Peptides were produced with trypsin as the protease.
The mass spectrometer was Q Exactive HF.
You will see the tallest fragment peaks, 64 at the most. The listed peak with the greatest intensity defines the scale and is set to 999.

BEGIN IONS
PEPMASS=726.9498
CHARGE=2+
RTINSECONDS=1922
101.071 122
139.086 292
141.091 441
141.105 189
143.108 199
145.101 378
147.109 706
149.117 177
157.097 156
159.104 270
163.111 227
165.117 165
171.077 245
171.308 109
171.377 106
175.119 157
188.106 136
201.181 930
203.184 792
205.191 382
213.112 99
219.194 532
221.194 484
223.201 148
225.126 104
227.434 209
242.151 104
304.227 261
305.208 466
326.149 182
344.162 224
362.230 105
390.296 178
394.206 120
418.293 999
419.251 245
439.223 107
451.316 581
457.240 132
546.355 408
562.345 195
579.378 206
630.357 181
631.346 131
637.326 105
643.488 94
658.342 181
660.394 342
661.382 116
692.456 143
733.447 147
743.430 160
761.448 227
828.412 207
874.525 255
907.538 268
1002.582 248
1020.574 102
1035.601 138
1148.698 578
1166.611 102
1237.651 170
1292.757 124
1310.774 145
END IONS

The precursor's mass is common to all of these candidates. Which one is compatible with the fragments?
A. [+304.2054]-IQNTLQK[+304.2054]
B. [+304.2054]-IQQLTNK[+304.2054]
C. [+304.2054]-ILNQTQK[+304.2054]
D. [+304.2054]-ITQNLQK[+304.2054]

Best fit: A
The b and y ion matches total 11 for A, 6 for B, 6 for C and 8 for D.

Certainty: fairly confident, 95%
Explained peaks:
418.293 b1
451.316 y1
305.208 cleaved tag
546.355 b2
660.394 b3
907.538 y5
874.525 b5
1002.582 b6
761.448 b4
579.378 y2
562.345 y2-NH3
390.296 a1
743.430 b4-H2O
733.447 a4
692.456 y3
1035.601 y6
457.240 int(QNTL)
101.071 immonium Q